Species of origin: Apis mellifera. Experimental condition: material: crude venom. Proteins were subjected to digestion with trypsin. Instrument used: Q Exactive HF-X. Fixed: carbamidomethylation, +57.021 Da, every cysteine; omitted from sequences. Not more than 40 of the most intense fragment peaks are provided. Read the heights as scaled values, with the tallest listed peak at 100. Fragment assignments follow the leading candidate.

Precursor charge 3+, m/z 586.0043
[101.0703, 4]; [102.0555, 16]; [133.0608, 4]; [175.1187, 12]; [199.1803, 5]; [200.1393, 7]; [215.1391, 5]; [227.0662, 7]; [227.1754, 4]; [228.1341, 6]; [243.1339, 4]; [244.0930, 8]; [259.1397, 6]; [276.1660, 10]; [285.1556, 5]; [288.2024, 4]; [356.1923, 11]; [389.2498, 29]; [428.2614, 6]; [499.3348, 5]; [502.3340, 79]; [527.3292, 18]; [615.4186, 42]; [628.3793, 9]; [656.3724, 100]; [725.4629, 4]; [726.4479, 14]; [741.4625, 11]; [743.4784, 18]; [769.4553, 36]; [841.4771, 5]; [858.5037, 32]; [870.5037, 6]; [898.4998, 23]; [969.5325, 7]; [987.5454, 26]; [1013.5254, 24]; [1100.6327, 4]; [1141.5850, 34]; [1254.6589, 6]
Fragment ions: y(1) (175.12); y(2) (276.17); y(3) (389.25); y(4) (502.33); y(5) (615.42); y(6) (743.48); y(7) (858.50); y(8) (987.55); y(9) (1100.63); b(4) (428.26); b(5) (527.33); b(6) (656.37); b(7) (769.46); b(8) (898.50); b(9) (1013.53); b(10) (1141.59); b(11) (1254.66); y(2)-NH3 (259.14); y(6)-H2O (725.46); y(6)-NH3 (726.45); y(7)-NH3 (841.48); y(8)-H2O (969.53); a(5) (499.33); a(6) (628.38); a(7) (741.46); a(8) (870.50); int(II-CO) (199.18); int(IT) (215.14); int(II) (227.18); int(EI) (243.13); int(DQ) (244.09); imm Q (101.07); imm E (102.06)
Leading candidate: RLGTVEIEDQIIITR
Estimated confidence: 0.99
Competing matches: none close
Bonds covered: 11 of 14 | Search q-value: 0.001 | Measured neutral mass: 1754.991 Da | Order not shown by the fragments: R1-T4